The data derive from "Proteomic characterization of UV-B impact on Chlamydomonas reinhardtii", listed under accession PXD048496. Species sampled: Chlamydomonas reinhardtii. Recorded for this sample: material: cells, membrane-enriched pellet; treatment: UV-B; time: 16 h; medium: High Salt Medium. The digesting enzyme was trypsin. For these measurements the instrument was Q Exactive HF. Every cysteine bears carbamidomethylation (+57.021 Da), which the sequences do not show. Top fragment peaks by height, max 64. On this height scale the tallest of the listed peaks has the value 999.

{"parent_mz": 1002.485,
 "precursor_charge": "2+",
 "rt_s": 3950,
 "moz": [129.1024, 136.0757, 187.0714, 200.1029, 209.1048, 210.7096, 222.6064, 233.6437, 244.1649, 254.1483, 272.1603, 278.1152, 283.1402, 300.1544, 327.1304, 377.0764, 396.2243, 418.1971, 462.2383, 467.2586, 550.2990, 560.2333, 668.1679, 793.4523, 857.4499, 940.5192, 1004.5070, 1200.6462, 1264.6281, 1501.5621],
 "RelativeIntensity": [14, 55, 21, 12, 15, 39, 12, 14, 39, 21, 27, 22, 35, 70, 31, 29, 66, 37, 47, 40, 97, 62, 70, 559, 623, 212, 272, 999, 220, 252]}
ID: EGLYYNPYFPGGAIAM[Oxidation]PK (good)
Matched intensity: 57% | Cleavages seen: 7 of 17 | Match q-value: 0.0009 | Protein: Cytochrome c1 (cyc1, Q9FQ96) | Measured neutral mass: 2002.955 Da
Assigned peaks: 244.1649 [y2 +PK] | 462.2383 [y4 +AM[Oxidation]] | 857.4499 [y9] | 1004.5070 [y10 +F] | 1264.6281 [y12 +PY] | 187.0714 [b2 +EG] | 300.1544 [b3 +L] | 129.1024 [y1-H2O] | 793.4523 [y9-CH4SO] | 940.5192 [y10-CH4SO] | 272.1603 [a3] | 283.1402 [internal PGGA] | 396.2243 [internal PGGAI] | 467.2586 [internal PGGAIA] | 136.0757 [imm Y]